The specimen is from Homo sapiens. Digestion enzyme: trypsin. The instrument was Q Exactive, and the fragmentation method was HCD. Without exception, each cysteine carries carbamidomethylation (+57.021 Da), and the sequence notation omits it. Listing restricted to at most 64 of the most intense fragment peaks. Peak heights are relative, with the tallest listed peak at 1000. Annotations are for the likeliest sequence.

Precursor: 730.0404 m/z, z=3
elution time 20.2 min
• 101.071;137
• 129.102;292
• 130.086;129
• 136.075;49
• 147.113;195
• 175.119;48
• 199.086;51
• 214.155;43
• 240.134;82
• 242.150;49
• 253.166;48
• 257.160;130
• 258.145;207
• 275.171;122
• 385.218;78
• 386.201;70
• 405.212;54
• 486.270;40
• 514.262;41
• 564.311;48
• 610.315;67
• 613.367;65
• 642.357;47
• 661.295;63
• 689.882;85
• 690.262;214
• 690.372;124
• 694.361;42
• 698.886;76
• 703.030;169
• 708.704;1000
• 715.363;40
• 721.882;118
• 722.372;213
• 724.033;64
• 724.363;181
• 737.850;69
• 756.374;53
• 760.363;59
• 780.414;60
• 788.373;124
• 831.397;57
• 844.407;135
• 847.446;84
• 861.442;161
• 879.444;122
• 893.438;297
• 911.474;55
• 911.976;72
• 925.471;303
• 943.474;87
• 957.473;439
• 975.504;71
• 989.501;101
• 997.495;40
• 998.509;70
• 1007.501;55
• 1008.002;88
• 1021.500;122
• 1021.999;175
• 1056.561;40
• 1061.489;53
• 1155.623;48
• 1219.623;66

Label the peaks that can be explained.
147.113 = y1, 275.171 = y2, 613.367 = y5, 564.311 = y9(2+), 385.218 = b3, 514.262 = b4, 661.295 = b5, 760.363 = b6, 831.397 = b7, 1061.489 = b9, 737.850 = b12(2+), 788.373 = b13(2+), 893.438 = b15(2+), 957.473 = b16(2+), 1021.500 = b17(2+), 129.102 = y1-18, 130.086 = y1-17, 257.160 = y2-18, 258.145 = y2-17, 386.201 = y3-17, 253.166 = b2-17, 997.495 = b9-64, 708.704 = p-64(3+), 724.033 = p-18(3+), 724.363 = p-17(3+), 101.071 = imm. Q, 1021.999 = b17(2+)+i

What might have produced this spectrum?
IRDEM(+15.99)VATEQERTPLQQK (firm, 99%)

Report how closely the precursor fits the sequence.
The deviation from the calculated m/z of 730.0391 is +1.8 ppm.

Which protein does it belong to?
Sarcoplasmic/endoplasmic reticulum calcium ATPase 2 (ATP2A2, P16615), residues 235 to 252.

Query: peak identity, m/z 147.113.
The signal at m/z 147.113 is annotated y1: the last residue (K), charge 1+.

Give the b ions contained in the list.
b3, b4, b5, b6, b7, b9, b12, b13, b15, b16 and b17.